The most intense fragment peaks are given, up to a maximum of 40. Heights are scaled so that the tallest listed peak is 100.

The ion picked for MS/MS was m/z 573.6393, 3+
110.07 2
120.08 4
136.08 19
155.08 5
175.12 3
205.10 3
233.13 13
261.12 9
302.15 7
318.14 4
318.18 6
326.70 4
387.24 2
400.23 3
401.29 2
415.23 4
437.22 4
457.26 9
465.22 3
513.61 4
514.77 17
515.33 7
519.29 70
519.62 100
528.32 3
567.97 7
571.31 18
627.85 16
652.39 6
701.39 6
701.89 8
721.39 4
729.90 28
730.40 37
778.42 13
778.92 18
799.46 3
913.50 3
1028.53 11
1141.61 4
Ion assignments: 175.12 = y1+ +R, 401.29 = y3+ +LL, 515.33 = y4+ +N, 652.39 = y5+ +H, 326.70 = y5++, 799.46 = y6+ +F, 400.23 = y6++, 913.50 = y7+ +N, 457.26 = y7++, 1028.53 = y8+ +N(+0.98), 514.77 = y8++, 1141.61 = y9+ +L, 571.31 = y9++, 627.85 = y10++ +L, 701.39 = y11++ +F, 729.90 = y12++ +G, 778.42 = y13++ +P, 519.29 = y13+++, 261.12 = b2+ +YP, 318.14 = b3+ +G, 465.22 = b4+ +F, 318.18 = y5-NH3++, 721.39 = y12-NH3++, 233.13 = a2+, 437.22 = a4+, 567.97 = prec-NH3+++, 155.08 = int PG, 205.10 = int GF, 302.15 = int PGF, 415.23 = int PGFL, 528.32 = int PGFLL, 110.07 = Imm-H, 120.08 = Imm-F, 136.08 = Imm-Y, 519.62 = y13+++ iso1, 701.89 = y11++ iso1, 730.40 = y12++ iso1, 778.92 = y13++ iso1
What it could be:
1) YPGFLLN(+0.98)NFHNLLR 99%
Theoretical neutral mass: 1717.8940 Da
Error: +1.2 ppm
Explained intensity: 99%
Bonds covered: 12 of 13
Taxon: Homo sapiens
Observed mass: 1717.896 Da
Order not shown by the fragments: none

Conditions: Sample organism: Homo sapiens. Digestion was done with trypsin. Fragment ions were generated by HCD.